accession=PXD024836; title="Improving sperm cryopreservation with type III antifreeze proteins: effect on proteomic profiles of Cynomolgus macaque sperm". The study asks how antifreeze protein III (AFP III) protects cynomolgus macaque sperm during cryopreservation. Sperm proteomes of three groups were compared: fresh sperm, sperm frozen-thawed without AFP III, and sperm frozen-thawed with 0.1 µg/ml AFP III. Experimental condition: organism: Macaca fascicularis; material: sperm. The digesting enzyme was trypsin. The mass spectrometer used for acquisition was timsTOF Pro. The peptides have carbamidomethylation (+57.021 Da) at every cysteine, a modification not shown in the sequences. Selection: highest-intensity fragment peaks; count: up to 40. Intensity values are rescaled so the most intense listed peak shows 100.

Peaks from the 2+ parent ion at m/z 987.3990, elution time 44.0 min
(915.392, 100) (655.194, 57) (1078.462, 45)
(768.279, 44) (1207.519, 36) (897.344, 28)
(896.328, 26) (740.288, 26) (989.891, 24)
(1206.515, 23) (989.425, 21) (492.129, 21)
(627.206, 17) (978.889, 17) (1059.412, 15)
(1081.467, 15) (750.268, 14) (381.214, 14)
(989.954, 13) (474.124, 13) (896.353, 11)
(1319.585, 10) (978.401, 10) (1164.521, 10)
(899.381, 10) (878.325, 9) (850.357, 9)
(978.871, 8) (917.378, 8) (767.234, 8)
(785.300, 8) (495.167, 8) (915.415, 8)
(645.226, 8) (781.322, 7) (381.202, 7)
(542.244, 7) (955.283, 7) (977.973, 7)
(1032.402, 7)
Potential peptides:
1) CDTDYIQYPNYCSFK | strong
PTMs: only the fixed ones
Theoretical neutral mass: 1972.7972 Da
Error: -6.9 ppm
Intensity explained: 62%
Bond coverage: 6 of 14
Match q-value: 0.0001
Specificity: one end was not made by the enzyme
Peak annotations:
mz,ion
381.21,y3
474.12,b4-H2O
492.13,b4
495.17,DTDY internal
627.21,a5
655.19,b5
740.29,a6
750.27,b6-H2O
768.28,b6
878.33,b7-H2O
896.35,b7
915.39,y7
978.40,prec-H2O++
978.89,prec-NH3++
1059.41,b8
1078.46,y8
1206.52,y9
1319.59,y10